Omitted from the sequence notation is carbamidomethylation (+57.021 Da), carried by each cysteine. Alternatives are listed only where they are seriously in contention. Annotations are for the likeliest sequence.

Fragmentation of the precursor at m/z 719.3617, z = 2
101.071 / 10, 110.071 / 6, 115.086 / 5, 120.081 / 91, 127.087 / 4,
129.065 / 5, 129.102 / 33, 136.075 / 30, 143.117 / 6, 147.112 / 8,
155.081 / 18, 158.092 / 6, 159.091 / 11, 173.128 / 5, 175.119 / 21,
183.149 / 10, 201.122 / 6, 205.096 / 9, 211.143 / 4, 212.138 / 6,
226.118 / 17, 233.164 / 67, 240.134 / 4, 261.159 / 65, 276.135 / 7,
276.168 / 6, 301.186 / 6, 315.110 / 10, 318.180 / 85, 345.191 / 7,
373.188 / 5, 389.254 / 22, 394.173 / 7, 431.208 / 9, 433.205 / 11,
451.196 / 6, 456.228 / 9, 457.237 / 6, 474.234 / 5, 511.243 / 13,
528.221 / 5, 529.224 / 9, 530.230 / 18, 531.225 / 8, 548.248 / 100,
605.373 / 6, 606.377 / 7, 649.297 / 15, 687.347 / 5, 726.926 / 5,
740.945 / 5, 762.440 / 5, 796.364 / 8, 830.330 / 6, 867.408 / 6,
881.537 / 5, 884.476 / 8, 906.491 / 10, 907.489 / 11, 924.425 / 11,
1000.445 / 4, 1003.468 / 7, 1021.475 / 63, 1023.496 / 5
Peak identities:
y1	147.11
y3	394.17
y4	451.20
y5	548.25
y6	649.30
y7	796.36
y8	867.41
y9	924.43
y10	1021.48
y10^2+	511.24
b2	261.16
b3	318.18
y1-H2O	129.10
y5-NH3	531.23
y10-H2O	1003.47
a2	233.16
int. GA-CO	101.07
int. PG-CO	127.09
int. GA	129.07
int. PG	155.08
int. FG	205.10
int. PGA	226.12
int. GAF	276.14
int. PGC	315.11
int. PGAF	373.19
int. PGAFT	474.23
immonium F	120.08
Possible peptides:
1. LFGVPGAFTPGCSK (almost certain, 99%)
Modified residues: only the fixed ones
Elemental formula: C66H100N16O18S
Calculated monoisotopic mass: 1436.7122 Da
Error: -2.3 ppm
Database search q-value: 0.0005
Protein: Peroxiredoxin-5, mitochondrial (PRDX5, P30044)
Residues: 89-102
Species: Homo sapiens

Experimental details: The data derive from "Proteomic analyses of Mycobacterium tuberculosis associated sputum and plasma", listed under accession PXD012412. The study's record names Mycobacterium tuberculosis and Homo sapiens. Conditions of this sample: extract: FASP tryptic digest. enzyme=trypsin. The measurements used Q Exactive as the mass spectrometer and HCD for fragmentation.